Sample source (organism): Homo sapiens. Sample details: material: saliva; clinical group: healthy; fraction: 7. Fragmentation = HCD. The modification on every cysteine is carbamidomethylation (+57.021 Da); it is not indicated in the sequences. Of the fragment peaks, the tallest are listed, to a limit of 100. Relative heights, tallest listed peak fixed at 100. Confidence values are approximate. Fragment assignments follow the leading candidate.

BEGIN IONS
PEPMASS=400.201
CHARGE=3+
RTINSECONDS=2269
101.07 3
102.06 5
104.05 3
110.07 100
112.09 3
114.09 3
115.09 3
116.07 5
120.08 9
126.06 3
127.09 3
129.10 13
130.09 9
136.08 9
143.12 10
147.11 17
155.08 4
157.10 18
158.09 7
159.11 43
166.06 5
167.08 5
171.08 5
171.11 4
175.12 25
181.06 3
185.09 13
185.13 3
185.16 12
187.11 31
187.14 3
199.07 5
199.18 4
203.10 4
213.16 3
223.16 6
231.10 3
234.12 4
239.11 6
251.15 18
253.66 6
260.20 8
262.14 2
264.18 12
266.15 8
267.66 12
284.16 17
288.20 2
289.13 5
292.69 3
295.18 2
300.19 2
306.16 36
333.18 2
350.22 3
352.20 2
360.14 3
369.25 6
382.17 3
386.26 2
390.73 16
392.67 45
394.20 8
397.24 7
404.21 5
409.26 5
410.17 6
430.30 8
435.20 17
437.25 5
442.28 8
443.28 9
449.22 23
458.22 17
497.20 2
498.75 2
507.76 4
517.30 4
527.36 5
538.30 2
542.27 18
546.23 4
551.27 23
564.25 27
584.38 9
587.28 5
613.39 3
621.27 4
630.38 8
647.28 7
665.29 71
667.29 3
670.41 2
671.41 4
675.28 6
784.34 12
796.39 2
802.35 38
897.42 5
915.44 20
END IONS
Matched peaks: Imm-E 102.06; Imm-M 104.05; Imm-H 110.07; Imm-R-17 112.09; a(2) 157.10; y(1)-17 158.09; int(SV-28) 159.11; b(2)-18 167.08; y(1) 175.12; b(2) 185.09; int(VL-28) 185.16; int(SV) 187.11; int(TE-28) 203.10; int(VL) 213.16; int(LH-28) 223.16; int(TE) 231.10; int(HT) 239.11; int(LH) 251.15; b(3)-18 266.15; b(5)^2 267.66; b(3) 284.16; y(2)-17 289.13; int(SVL) 300.19; y(2) 306.16; int(VLH) 350.22; int(LHT) 352.20; int(TEE) 360.14; a(4) 369.25; y(6)-18^2 392.67; precursor-18^3 394.20; b(4) 397.24; y(3) 435.20; int(SVLH) 437.25; y(7)-18^2 449.22; y(7)^2 458.22; int(HTEE) 497.20; y(8)-18^2 498.75; y(8)^2 507.76; y(9)-18^2 542.27; y(4)-18 546.23; y(9)^2 551.27; y(4) 564.25; y(5)-18 647.28; y(5) 665.29; y(6)-18 784.34; y(6) 802.35; y(7)-18 897.42; y(7) 915.44
Proposed sequence: PSVLHTEEMR
Confidence in the match: 99%
Modified residues: none | Molecular formula: C50H83N15O17S | Matched intensity: 73%